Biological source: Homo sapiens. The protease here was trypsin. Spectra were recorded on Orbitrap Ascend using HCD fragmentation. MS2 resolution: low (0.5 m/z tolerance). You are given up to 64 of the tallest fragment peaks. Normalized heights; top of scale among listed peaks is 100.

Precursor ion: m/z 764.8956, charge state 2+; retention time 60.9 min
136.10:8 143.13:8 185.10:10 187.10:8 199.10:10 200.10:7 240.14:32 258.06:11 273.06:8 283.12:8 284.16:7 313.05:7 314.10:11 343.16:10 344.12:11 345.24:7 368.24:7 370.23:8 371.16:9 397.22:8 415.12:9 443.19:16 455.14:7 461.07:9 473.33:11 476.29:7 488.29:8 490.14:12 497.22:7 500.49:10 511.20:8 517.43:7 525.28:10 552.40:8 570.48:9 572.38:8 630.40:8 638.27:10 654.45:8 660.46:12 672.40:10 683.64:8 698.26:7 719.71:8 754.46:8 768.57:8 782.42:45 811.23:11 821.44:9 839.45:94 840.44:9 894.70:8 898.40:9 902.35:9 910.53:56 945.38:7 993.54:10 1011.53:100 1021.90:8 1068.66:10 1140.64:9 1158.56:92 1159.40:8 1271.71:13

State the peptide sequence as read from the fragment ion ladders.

For precursor m/z 764.8956 and charge 2+: neutral mass 1527.777 Da.

y ladder, read from the C-terminal end, beginning with water plus a proton (19.018):
y? 185.10: +166.08 = a gap, not read here
y? 314.10: +129.00 = E
y? 443.19: +129.09 = E
y? 572.38: +129.19 = E
y? 782.42: +210.04 = possibly L/I + P (order not shown)
y? 839.45: +57.03 = G
y? 910.53: +71.08 = A
y? 1011.53: +101.00 = T
y? 1158.56: +147.03 = F
y? 1271.71: +113.15 = L/I
Step from the last y ion to MH+: 257.07 = possibly A + W, or C(+57.02) + P, or E + K/Q, or R + T (order not shown)

Reading from the N-terminal end, the b series starts at a proton (1.007):
b? 258.06: +257.05 = possibly A + W, or C(+57.02) + P, or E + K/Q, or R + T (order not shown)
b? 371.16: +113.10 = L/I

That gives [257.05]LFTAG[210.04]EEE[166.08]; these steps do not settle the rest. Each L may be isoleucine.

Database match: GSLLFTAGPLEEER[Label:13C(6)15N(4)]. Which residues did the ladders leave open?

257.05 = GSL (calculated 257.138)
210.04 = PL (calculated 210.137)
166.08 = R[Label:13C(6)15N(4)] (calculated 166.109)
The whole peptide comes to 1527.781 Da, against 1527.777 measured.

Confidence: near certain, 99%
Peak identities: y9+ (1011.53), y7+ (839.45), y10+ (1158.56), y8+ (910.53), y6+ (782.42), b3-H2O+ (240.14), y3+ (443.19), y11+ (1271.71), y2+ (314.10), b3+ (258.06), b11-H2O+ (1068.66), y1+ (185.10), a4+ (343.16), b7-H2O+ (672.40), b4+ (371.16), y7+ isotope (840.44), y7-H2O+ (821.44), y4+ (572.38), y10+ isotope (1159.40), y9-H2O++ (497.22)